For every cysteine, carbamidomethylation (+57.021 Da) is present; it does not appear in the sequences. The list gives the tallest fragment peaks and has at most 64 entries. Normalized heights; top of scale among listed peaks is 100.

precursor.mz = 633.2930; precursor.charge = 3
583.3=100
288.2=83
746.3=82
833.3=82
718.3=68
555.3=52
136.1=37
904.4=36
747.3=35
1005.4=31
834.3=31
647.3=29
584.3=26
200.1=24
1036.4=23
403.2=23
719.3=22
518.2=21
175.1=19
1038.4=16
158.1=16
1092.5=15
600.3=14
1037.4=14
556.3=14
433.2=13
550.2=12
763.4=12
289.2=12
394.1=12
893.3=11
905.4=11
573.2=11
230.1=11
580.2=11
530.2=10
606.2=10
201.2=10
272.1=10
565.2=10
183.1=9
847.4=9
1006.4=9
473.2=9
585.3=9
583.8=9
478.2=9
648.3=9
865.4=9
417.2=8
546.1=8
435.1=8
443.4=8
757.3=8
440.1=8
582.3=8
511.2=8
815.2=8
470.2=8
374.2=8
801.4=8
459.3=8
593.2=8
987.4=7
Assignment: DRTPIYM[+15.9949]TADAEDDLR
ID confidence: 0.99
Not ruled out: nothing close
Precursor error: +2.5 ppm
Species: Trichodesmium erythraeum
Observed mass: 1896.857 Da
Order not fixed by the main ion series: D1-R2
Annotation:
- immonium Y, 136.1
- y1, 175.1
- b2, 272.1
- y2, 288.2
- b6++, 374.2
- y3, 403.2
- y7++, 417.2
- b4, 470.2
- y4, 518.2
- a5, 555.3
- b5-H2O, 565.2
- b5, 583.3
- y5, 647.3
- y5 isotope, 648.3
- y6, 718.3
- y6 isotope, 719.3
- b6, 746.3
- b6 isotope, 747.3
- y13++, 763.4
- y7-H2O, 815.2
- y7, 833.3
- y7 isotope, 834.3
- a7, 865.4
- b7, 893.3
- y8, 904.4
- y8 isotope, 905.4
- y9-H2O, 987.4
- y9, 1005.4
- y9 isotope, 1006.4

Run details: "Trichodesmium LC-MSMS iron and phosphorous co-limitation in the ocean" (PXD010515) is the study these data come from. Sample source (organism): Trichodesmium erythraeum IMS101. Proteolysis: trypsin. Run on Orbitrap Fusion. Fragment masses are of low resolution, good to about 0.5 m/z.